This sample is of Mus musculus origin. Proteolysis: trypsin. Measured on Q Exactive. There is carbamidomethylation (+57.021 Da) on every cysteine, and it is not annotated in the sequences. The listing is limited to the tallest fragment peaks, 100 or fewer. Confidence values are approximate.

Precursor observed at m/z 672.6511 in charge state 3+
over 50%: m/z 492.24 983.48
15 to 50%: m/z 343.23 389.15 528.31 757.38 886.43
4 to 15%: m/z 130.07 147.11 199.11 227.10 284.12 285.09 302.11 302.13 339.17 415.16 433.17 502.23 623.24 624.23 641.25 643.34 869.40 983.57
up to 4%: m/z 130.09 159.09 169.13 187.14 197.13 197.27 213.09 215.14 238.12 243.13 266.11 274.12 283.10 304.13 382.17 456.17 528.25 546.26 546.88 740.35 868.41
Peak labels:
m/z 147.11: y1
m/z 343.23: y3
m/z 528.31: y6
m/z 643.34: y7
m/z 757.38: y8
m/z 886.43: y9
m/z 983.48: y10
m/z 492.24: y10²⁺
m/z 302.13: b3
m/z 433.17: b4
m/z 546.26: b5
m/z 130.09: y1-NH3
m/z 740.35: y8-NH3
m/z 868.41: y9-H2O
m/z 869.40: y9-NH3
m/z 213.09: b2-H2O
m/z 284.12: b3-H2O
m/z 415.16: b4-H2O
m/z 528.25: b5-H2O
m/z 169.13: int. VP-CO
m/z 197.13: int. VP
m/z 199.11: int. PE-CO
m/z 227.10: int. PE
m/z 274.12: int. SW
m/z 302.11: int. WD
m/z 304.13: int. TAM
m/z 389.15: int. SWD
m/z 456.17: int. PEND
m/z 502.23: int. LSWD
m/z 159.09: W immonium
ID: ETAMLSWDVPENDGGAPVK
Match confidence: very strong
Lower-ranked matches: none
Theoretical neutral mass: 2014.9306 Da
Error: +0.4 ppm
Matched intensity: 82%
Bonds covered: 10 of 18
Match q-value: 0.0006
Taxon: Mus musculus